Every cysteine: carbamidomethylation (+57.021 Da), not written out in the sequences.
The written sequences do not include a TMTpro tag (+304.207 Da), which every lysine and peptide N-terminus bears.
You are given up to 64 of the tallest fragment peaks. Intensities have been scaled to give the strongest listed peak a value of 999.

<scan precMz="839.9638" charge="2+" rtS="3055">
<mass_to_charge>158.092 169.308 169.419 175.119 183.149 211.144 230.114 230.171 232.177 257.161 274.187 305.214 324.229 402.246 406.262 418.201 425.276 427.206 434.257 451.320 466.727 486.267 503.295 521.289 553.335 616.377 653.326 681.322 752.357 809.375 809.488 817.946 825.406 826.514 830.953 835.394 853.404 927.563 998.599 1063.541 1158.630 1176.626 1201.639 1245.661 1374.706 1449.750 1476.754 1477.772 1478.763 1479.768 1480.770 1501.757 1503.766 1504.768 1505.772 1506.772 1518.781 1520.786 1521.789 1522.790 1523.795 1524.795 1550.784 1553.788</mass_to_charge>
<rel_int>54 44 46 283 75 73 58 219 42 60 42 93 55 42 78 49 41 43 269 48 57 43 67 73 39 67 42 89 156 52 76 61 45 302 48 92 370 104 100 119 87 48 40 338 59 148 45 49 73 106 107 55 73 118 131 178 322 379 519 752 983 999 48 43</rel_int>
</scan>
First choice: ESCATPILTQVR (0.99)
Modifications: only the fixed ones
Elemental formula: C65[13C]7H124N18[15N]2O23S
Calculated mass: 1677.9044 Da
Precursor error: +5.1 ppm
Intensity explained: 35%
Backbone bonds with an ion: 10 of 11
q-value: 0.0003
Measured neutral mass: 1677.913 Da
Order not shown by the fragments: P6-I7
Fragment annotation: 853.404: b5, 1245.661: y11, 826.514: y7, 175.119: y1, 434.257: b1, 752.357: b4, 1063.541: b7, 927.563: y8, 998.599: y9, 305.214: whole tag, 835.394: b5-H2O, 681.322: b3, 1158.630: y10, 406.262: a1, 809.488: y7-NH3, 521.289: b2, 503.295: y4, 616.377: y5, 257.161: y2-NH3, 324.229: int. PIL, 158.092: y1-NH3, 830.953: precursor-H2O 2+, 1176.626: b8, 825.406: a5, 486.267: y4-NH3, 274.187: y2, 653.326: a3, 402.246: y3, 425.276: int. TPIL, 553.335: int. PILTQ

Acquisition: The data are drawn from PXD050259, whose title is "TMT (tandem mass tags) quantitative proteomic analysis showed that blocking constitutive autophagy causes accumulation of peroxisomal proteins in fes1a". The sample under study is from Arabidopsis thaliana. Experimental condition: material: seedlings; medium: MS solid medium. The peptides result from digestion with trypsin. Spectra were acquired by HCD fragmentation; the instrument was Q Exactive HF.